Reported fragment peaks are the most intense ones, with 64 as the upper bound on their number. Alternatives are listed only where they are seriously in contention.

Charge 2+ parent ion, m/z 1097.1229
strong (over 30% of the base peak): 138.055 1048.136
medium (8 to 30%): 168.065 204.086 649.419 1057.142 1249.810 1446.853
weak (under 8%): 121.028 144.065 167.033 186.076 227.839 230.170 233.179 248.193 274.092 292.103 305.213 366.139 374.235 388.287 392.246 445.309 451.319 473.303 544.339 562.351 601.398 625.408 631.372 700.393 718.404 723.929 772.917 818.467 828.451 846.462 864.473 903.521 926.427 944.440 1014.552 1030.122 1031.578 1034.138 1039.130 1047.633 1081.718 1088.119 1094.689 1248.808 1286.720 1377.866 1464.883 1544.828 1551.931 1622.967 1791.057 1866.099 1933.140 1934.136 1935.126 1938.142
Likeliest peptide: [TMTpro]-S[Phospho]VASSQPAK[TMTpro]PTK[TMTpro] 0.98
Modified residues: a TMTpro tag on the N-terminus, phosphorylation on S1, a TMTpro tag on K9 and a TMTpro tag on K12
Calculated monoisotopic mass: 2192.2388 Da
Precursor error: -3.4 ppm
Protein: Tight junction protein 1 (TJP1, Q07157)
Protein positions: 175-186
Organism: Homo sapiens
Measured neutral mass: 2192.231 Da
Marked peaks:
1048.136 → p-H3PO4^2
649.419 → y3
1249.810 → y6
1446.853 → b9-H3PO4
846.462 → b6-H3PO4
473.303 → b2-H3PO4
305.213 → whole tag
1081.718 → y4
544.339 → b3-H3PO4
723.929 → b9-H3PO4^2
451.319 → y1
601.398 → int PAK[TMTpro]
625.408 → y6^2
631.372 → b4-H3PO4
926.427 → b6-H2O
718.404 → b5-H3PO4
1551.931 → y9
1622.967 → y10
1088.119 → p-H2O^2
1014.552 → b8-H3PO4
1544.828 → b9
944.440 → b6
1377.866 → y7
772.917 → b9^2

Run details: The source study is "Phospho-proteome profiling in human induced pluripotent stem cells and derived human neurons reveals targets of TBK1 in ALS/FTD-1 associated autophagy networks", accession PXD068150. The sample was obtained from Homo sapiens. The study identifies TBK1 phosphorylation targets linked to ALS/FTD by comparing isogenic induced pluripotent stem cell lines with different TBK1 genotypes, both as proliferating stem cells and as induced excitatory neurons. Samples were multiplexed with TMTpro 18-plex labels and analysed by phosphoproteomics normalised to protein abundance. Sample details: method: TMTpro 18-plex, Orbitrap HCD MS2. Proteins were proteolysed with trypsin. The method of fragmentation was HCD.